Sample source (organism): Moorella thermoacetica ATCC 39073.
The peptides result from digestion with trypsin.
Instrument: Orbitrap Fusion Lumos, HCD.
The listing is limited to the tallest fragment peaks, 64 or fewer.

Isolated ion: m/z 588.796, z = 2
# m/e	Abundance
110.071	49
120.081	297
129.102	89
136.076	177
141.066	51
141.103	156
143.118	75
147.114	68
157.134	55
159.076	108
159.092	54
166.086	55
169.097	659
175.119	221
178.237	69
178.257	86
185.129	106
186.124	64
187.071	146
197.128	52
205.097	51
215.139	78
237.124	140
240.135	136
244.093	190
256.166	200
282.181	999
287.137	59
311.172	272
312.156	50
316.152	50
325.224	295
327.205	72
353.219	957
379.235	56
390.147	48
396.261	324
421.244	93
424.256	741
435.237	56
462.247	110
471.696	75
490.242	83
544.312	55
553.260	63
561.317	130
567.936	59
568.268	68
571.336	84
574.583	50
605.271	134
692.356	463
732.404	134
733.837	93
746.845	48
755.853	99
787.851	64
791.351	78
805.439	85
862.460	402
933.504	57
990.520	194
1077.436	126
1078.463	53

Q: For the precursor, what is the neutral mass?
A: It is 1175.577 Da, since (m/z − 1.00728) × 2 gives that value.

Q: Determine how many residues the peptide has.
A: Number of residues: 11.

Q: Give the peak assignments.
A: 159.076 a2; 159.092 imm W; 175.119 y1; 187.071 b2; 244.093 b3; 462.247 y3; 561.317 y4; 692.356 y5; 805.439 y6; 862.460 y7; 933.504 y8; 990.520 y9

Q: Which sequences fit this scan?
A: GEGAGIMVTWR
How sure: 99%

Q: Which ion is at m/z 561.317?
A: At m/z 561.317 the ion is y4, which denotes the last 4 residues (VTWR), charge 1+.

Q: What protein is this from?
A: Cobalamin (Vitamin B12) biosynthesis CbiG protein (Moth_1093, Q2RJI2), residues 211 to 221; the same sequence is also encoded elsewhere (other genes: 3).